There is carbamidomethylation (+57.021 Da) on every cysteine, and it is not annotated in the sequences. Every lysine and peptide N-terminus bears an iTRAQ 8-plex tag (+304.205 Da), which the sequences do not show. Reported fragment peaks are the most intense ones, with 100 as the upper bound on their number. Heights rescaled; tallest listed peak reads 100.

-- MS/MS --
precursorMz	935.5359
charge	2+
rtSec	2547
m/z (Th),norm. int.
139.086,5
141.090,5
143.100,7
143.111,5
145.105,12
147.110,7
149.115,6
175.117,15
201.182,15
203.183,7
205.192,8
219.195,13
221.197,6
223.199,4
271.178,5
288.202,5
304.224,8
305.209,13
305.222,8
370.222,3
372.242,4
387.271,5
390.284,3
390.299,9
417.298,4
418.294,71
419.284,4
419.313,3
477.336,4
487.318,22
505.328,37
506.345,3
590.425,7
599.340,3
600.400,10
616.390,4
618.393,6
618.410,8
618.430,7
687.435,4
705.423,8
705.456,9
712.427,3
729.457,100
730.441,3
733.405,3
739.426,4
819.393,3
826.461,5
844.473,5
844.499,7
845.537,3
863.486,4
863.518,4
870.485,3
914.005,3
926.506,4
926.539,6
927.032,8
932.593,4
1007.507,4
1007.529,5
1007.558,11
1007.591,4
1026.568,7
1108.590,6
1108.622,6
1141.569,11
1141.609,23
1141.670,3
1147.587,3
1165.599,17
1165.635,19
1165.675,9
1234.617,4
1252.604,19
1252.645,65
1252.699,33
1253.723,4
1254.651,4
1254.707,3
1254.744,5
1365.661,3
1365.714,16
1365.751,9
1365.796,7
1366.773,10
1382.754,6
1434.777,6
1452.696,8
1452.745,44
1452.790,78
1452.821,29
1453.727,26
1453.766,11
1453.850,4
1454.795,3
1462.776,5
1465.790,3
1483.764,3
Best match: LSISGTYDLQTVLR
ID confidence: almost certain
Runners-up: none
Mods: only the fixed ones | Explained intensity: 54% | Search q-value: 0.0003 | Protein match: Serpin domain-containing protein (SERPINA4, A0ABI7Y024) | Protein's organism: Felis catus | Measured neutral mass: 1869.057 Da
Annotation:
ion	m/z
y6	729.457
y13	1452.790
b1	418.294
y11	1252.645
b2	505.328
b8	1141.609
b2-H2O	487.318
y10	1165.635
b10-NH3	1365.714
y1	175.117
y8	1007.558
b3-H2O	600.400
y12	1365.751
a1	390.299
b4	705.456
precursor-NH3 2+	927.032
b3	618.410
a3	590.425
y7	844.499
b7	1026.568
y9	1108.590
precursor-H2O 2+	926.539
y13-H2O	1434.777
b10	1382.754
y2	288.202
y2-NH3	271.178
y3	387.271
a2	477.336
b6	863.518
b4-H2O	687.435
y5-NH3	599.340
b9	1254.707
b11-H2O	1465.790
y6-NH3	712.427

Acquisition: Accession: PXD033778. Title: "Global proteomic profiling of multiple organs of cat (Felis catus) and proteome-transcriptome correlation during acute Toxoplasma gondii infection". The sample was prepared from Felis catus. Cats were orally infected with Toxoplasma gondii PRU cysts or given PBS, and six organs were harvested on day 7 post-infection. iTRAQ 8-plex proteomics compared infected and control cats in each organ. Sample conditions: time: 7 days post-infection. Proteins were digested with trypsin. Tandem mass spectra were obtained on TripleTOF 5600.